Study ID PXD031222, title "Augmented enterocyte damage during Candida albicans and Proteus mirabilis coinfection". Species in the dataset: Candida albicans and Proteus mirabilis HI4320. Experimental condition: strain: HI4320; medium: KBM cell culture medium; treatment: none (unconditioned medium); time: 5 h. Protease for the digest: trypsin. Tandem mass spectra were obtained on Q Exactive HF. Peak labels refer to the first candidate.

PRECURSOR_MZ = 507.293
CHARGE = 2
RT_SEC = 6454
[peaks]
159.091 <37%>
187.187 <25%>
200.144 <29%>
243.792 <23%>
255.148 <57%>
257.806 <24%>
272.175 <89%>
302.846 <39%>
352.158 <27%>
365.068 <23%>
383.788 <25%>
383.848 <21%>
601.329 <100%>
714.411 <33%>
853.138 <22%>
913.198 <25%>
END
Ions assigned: 601.329 y5+, 714.411 y6+ +L, 272.175 a2+, 159.091 immonium W
Matches:
- WLLPLSER (fairly confident, 90%)
Modified residues: none | Formula: C48H76N12O12 | Bonds covered: 2 of 7 | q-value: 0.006 | Protein match: Subunit of oxidoreductase (PMI0068, B4EU05) | Protein positions: 33-40 | Measured neutral mass: 1012.571 Da | Residues the ladder does not order: W1-L2, P4-R8